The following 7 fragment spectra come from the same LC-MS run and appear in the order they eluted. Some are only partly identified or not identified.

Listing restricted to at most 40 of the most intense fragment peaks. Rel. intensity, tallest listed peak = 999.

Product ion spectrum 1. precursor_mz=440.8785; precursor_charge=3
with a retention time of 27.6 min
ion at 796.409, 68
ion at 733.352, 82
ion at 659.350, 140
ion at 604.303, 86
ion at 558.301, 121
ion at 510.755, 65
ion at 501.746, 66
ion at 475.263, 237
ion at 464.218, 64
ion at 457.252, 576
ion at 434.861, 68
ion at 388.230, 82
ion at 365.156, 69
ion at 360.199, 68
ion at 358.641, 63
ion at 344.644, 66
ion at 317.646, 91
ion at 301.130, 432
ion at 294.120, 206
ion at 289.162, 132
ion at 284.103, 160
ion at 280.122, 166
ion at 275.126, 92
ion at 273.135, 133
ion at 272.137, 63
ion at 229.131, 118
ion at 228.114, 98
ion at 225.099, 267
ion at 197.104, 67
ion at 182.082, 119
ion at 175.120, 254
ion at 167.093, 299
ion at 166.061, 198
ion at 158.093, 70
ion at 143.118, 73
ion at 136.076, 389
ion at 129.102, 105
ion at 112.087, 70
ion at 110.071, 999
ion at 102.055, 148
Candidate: YHHSHTTPQGR - very high
Labelled peaks:
* 175.12 = y1+
* 360.20 = y3+
* 457.25 = y4+
* 229.13 = y4++
* 558.30 = y5+
* 659.35 = y6+
* 796.41 = y7+
* 510.76 = y9++
* 301.13 = b2+
* 158.09 = y1-NH3+
* 501.75 = y9-H2O++
* 273.14 = a2+
* 197.10 = internal HS-CO
* 225.10 = internal HS
* 275.13 = internal HH
* 110.07 = immonium H
* 112.09 = immonium R-NH3
* 136.08 = immonium Y

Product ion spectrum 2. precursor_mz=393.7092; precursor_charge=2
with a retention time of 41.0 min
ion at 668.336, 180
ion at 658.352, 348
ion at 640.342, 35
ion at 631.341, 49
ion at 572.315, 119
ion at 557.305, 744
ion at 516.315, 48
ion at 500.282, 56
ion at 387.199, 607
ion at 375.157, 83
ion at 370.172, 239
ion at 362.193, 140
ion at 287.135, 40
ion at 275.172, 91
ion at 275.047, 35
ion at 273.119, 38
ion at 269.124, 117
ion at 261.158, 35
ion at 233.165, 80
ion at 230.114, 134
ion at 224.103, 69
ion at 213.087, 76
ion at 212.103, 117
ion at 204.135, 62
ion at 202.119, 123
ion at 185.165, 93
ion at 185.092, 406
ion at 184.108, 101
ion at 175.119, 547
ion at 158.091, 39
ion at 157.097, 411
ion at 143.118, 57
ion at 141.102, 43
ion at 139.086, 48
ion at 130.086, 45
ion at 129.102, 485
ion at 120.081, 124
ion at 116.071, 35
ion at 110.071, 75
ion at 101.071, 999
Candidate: [Carbamidomethyl]-ATGIPDR - high
Labelled peaks:
* 175.12 = y1+
* 387.20 = y3+
* 500.28 = y4+
* 557.31 = y5+
* 658.35 = y6+
* 230.11 = b2+
* 287.14 = b3+
* 158.09 = y1-NH3+
* 273.12 = y2-NH3+
* 370.17 = y3-NH3+
* 640.34 = y6-H2O+
* 212.10 = b2-H2O+
* 269.12 = b3-H2O+
* 101.07 = a1+
* 202.12 = a2+
* 185.09 = internal PD-CO
* 213.09 = internal PD

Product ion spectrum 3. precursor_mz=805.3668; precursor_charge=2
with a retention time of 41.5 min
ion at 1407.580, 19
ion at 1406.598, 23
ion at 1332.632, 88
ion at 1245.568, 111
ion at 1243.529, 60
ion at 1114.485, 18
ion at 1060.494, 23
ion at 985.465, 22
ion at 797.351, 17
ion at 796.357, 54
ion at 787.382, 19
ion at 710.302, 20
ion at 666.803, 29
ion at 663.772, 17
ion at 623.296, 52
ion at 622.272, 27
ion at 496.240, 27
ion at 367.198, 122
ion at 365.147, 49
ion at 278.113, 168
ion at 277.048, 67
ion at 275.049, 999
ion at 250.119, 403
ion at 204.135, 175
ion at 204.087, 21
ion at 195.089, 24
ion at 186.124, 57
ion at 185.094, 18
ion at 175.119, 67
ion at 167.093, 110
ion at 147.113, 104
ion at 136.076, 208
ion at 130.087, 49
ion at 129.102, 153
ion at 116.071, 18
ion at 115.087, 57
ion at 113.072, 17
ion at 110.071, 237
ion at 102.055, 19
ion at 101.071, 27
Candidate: [Carbamidomethyl]-GYSPTHREEEYGK - moderate
Labelled peaks:
* 147.11 = y1+
* 204.14 = y2+
* 367.20 = y3+
* 496.24 = y4+
* 1245.57 = y10+
* 623.30 = y10++
* 1332.63 = y11+
* 666.80 = y11++
* 278.11 = b2+
* 365.15 = b3+
* 1114.49 = b9+
* 1243.53 = b10+
* 622.27 = b10++
* 1406.60 = b11+
* 129.10 = y1-H2O+
* 130.09 = y1-NH3+
* 186.12 = y2-H2O+
* 250.12 = a2+
* 796.36 = precursor-H2O++
* 185.09 = internal SP
* 102.06 = immonium E
* 110.07 = immonium H
* 136.08 = immonium Y

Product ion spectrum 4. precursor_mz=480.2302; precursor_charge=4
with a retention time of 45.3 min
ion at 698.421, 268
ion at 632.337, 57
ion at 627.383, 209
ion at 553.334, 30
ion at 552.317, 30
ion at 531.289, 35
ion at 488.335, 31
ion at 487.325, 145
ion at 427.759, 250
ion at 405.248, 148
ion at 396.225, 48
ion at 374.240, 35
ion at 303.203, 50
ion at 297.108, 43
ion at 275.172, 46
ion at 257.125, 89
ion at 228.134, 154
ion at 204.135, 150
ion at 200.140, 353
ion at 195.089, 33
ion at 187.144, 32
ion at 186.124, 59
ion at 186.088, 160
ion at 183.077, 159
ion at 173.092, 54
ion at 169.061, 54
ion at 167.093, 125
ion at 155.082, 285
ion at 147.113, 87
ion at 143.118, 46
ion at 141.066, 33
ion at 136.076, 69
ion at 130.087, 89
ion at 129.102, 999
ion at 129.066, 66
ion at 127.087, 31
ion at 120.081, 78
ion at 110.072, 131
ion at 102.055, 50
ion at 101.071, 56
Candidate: [Carbamidomethyl]-EAGQFGHDIHHTAGQAGK - very low / EAGQFGHDIH[Carbamidomethyl]HTAGQAGK - very low / EAGQFGHDIHH[Carbamidomethyl]TAGQAGK - very low / EAGQFGH[Carbamidomethyl]DIHHTAGQAGK - very low
Labelled peaks, taking the likeliest candidate:
* 147.11 = y1+
* 204.14 = y2+
* 275.17 = y3+
* 531.29 = y6+
* 632.34 = y7+
* 129.10 = y1-H2O+
* 130.09 = y1-NH3+
* 186.12 = y2-H2O+
* 101.07 = immonium Q
* 102.06 = immonium E
* 110.07 = immonium H
* 120.08 = immonium F

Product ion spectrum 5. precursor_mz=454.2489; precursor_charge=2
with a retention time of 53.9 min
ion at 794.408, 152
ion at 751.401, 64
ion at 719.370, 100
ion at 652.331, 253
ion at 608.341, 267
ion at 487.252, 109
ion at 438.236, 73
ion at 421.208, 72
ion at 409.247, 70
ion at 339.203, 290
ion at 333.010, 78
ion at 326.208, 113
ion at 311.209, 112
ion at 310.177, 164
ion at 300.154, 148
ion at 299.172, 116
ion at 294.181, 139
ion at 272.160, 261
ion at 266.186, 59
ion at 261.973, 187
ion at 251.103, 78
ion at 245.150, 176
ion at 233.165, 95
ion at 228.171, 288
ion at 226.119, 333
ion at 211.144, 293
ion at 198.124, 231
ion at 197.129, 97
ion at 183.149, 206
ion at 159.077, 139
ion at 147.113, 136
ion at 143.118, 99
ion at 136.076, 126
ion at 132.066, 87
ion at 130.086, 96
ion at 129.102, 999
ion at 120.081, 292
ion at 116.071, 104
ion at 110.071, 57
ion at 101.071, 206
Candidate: [Carbamidomethyl]-LEAVQYK - moderate / LE[Carbamidomethyl]AVQYK - very low
Labelled peaks, taking the likeliest candidate:
* 147.11 = y1+
* 310.18 = y2+
* 438.24 = y3+
* 608.34 = y5+
* 300.15 = b2+
* 129.10 = y1-H2O+
* 130.09 = y1-NH3+
* 421.21 = y3-NH3+
* 719.37 = y6-H2O+
* 143.12 = a1+
* 272.16 = a2+
* 299.17 = internal AVQ
* 101.07 = immonium Q
* 136.08 = immonium Y

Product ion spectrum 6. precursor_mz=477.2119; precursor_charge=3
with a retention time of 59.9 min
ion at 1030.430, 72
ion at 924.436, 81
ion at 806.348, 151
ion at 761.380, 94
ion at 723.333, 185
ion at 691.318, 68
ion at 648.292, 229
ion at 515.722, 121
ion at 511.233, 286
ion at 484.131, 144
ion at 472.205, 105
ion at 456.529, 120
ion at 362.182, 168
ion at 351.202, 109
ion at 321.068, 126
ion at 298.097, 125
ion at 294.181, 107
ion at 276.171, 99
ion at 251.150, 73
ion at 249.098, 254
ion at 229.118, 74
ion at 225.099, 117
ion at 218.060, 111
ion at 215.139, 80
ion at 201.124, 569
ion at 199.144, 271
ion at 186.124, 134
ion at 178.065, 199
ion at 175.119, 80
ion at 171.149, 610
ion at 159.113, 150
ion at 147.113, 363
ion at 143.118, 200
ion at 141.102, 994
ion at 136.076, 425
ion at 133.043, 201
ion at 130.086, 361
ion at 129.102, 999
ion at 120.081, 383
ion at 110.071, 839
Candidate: [Carbamidomethyl]-KC[Carbamidomethyl]C[Carbamidomethyl]YLHC[Carbamidomethyl]GFK - high
Labelled peaks:
* 147.11 = y1+
* 294.18 = y2+
* 351.20 = y3+
* 511.23 = y4+
* 648.29 = y5+
* 761.38 = y6+
* 924.44 = y7+
* 186.12 = b1+
* 129.10 = y1-H2O+
* 130.09 = y1-NH3+
* 276.17 = y2-H2O+
* 484.13 = internal C[Carbamidomethyl]C[Carbamidomethyl]Y
* 110.07 = immonium H
* 120.08 = immonium F
* 133.04 = immonium C(cam)
* 136.08 = immonium Y

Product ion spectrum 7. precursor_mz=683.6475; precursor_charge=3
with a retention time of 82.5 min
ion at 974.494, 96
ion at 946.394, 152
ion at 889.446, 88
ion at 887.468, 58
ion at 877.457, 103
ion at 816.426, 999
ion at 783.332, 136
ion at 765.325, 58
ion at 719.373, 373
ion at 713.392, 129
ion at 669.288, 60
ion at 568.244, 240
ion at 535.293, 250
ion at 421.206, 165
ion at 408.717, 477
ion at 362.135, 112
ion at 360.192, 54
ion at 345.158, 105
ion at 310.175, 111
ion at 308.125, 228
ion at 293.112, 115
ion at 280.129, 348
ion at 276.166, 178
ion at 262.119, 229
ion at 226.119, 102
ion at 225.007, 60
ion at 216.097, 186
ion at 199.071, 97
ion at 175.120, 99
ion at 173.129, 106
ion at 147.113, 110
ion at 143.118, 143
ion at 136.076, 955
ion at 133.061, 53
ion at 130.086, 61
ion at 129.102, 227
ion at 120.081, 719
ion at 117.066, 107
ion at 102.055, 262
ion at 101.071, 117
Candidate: [Carbamidomethyl]-SYLM[Oxidation]TNYESAPPSPQYK - moderate
Labelled peaks:
* 147.11 = y1+
* 310.18 = y2+
* 535.29 = y4+
* 719.37 = y6+
* 360.19 = y6++
* 816.43 = y7+
* 408.72 = y7++
* 887.47 = y8+
* 974.49 = y9+
* 308.13 = b2+
* 421.21 = b3+
* 568.24 = b4+
* 669.29 = b5+
* 783.33 = b6+
* 946.39 = b7+
* 129.10 = y1-H2O+
* 130.09 = y1-NH3+
* 765.33 = b6-H2O+
* 117.07 = a1+
* 280.13 = a2+
* 216.10 = internal TN
* 226.12 = internal PQ
* 293.11 = internal YE
* 101.07 = immonium Q
* 102.06 = immonium E
* 136.08 = immonium Y

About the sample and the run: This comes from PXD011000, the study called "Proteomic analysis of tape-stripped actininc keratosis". Taxonomy: Homo sapiens. The sample: material: skin stratum corneum (tape strip); clinical group: normal skin. Proteolytic enzyme: trypsin. Instrument: Q Exactive (fragmentation by HCD).